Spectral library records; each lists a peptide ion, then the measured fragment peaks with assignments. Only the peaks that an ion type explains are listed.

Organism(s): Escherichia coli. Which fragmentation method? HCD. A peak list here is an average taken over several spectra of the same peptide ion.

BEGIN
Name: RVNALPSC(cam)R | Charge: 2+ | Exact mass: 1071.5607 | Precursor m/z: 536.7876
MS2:
112.09: 94 R-NH3 immonium
133.04: 1000 C(cam) immonium
158.09: 101 y1-NH3
175.12: 462 y1
502.21: 124 y4-NH3
519.23: 84 y4
528.27: 574 p-NH3++
554.34: 218 b5
817.40: 89 y7
916.47: 132 y8
END
Confidence in the match: 0.99

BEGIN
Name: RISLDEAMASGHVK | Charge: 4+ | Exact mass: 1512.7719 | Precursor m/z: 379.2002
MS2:
110.07: 540 H immonium
127.09: 549 b2-NH3++
129.10: 458 y1-H2O
130.09: 283 y1-NH3
147.11: 393 y1
195.09: 126 GH internal
217.08: 295 DE-CO internal
242.20: 143 a2
245.08: 393 DE internal
246.18: 166 y2
270.19: 319 b2
282.12: 280 SGH internal
299.67: 133 y6++
316.11: 149 DEA internal
329.23: 217 a3
339.21: 292 b3-H2O
353.16: 245 ASGH internal
357.22: 1000 b3
381.19: 164 SGHV internal
383.24: 130 y3
440.26: 198 y4
442.31: 440 a4
470.31: 506 b4
527.29: 628 y5
585.34: 691 b5
598.33: 894 y6
714.38: 246 b6
729.37: 193 y7
END
Confidence in the match: 0.99

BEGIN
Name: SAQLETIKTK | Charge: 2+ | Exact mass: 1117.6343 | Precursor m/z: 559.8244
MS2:
101.07: 1000 Q immonium
129.10: 878 y1-H2O
130.09: 343 y1-NH3
131.08: 658 a2
147.11: 523 y1
159.08: 677 b2
248.16: 305 y2
287.13: 422 b3
376.25: 227 y3
471.78: 521 y8-H2O++
472.28: 649 y8-NH3++
590.39: 390 y5
719.43: 662 y6
832.51: 841 y7
943.54: 259 y8-NH3
960.56: 209 y8
END
Confidence in the match: 0.99

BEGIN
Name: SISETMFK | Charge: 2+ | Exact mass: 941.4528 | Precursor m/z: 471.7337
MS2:
74.06: 25 T immonium
84.04: 44 E-H2O immonium
84.08: 44 K-NH3 immonium
86.10: 363 L/I immonium
102.06: 26 E immonium
104.05: 55 M immonium
120.08: 61 F immonium
129.10: 80 y1-H2O
130.09: 31 y1-NH3
147.11: 82 y1
173.13: 1000 a2
189.09: 15 SE-CO internal
201.12: 122 b2
217.08: 29 SE internal
233.10: 20 TM internal
276.17: 16 y2-H2O
294.18: 123 y2
300.12: 40 SET-H2O internal
318.13: 81 SET internal
425.22: 34 y3
449.17: 22 SETM internal
526.27: 61 y4
655.31: 14 y5
742.34: 207 y6
END
Confidence in the match: 0.99